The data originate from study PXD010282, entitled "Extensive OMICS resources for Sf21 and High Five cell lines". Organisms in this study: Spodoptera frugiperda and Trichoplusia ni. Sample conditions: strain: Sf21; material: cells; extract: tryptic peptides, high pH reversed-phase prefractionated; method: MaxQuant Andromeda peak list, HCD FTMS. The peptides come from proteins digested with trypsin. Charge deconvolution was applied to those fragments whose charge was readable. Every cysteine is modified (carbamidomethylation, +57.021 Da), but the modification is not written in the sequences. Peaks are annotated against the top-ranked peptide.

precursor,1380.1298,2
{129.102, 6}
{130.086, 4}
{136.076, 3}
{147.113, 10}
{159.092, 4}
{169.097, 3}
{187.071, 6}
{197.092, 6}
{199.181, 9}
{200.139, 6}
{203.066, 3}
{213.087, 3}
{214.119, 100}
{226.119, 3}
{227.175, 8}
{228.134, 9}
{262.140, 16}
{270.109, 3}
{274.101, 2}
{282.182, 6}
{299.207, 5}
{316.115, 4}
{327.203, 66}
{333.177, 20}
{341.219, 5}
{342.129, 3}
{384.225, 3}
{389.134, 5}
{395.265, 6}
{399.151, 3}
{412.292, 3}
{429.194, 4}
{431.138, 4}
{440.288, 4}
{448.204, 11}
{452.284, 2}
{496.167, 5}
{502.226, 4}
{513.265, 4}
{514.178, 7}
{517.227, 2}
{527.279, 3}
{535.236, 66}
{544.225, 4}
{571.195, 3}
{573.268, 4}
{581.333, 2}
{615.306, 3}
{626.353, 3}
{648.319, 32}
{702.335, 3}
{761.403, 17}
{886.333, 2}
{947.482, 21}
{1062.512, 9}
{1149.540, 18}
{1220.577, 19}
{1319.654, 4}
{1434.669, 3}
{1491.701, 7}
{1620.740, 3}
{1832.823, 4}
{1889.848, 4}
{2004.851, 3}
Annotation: 147.11 y1 +K, 262.14 y2 +D, 333.18 y3 +A, 448.20 y4 +D, 535.24 y5 +S, 648.32 y6 +I, 761.40 y7 +L, 947.48 y8 +W, 1062.51 y9 +D, 1149.54 y10 +S, 1220.58 y11 +A, 1319.65 y12 +V, 1434.67 y13 +D, 1491.70 y14 +G, 1620.74 y15 +E, 1832.82 y17 +PD, 1889.85 y18 +G, 2004.85 y19 +D, 214.12 b2 +VN, 327.20 b3 +I, 440.29 b4 +I, 626.35 b6 +GE, 129.10 y1-H2O, 130.09 y1-NH3, 517.23 y5-H2O, 197.09 b2-NH3, 299.21 a3, 412.29 a4, 187.07 int(GE), 199.18 int(II-CO), 200.14 int(NI-CO), 203.07 int(SD), 213.09 int(PD), 227.18 int(II), 228.13 int(NI), 270.11 int(DGP), 316.12 int(GEE), 341.22 int(NII), 342.13 int(PDE), 399.15 int(EDGP), 431.14 int(GEED), 502.23 int(SDWL), 514.18 int(PDEGD), 159.09 immonium W
First choice: VNIIGEEDGPDEGDVASDWLISDADK
ID confidence: 50%
Other candidates: VNIIGEEDGPDEGDVASDWIISDADK - 50%
Precursor neutral mass: 2758.245 Da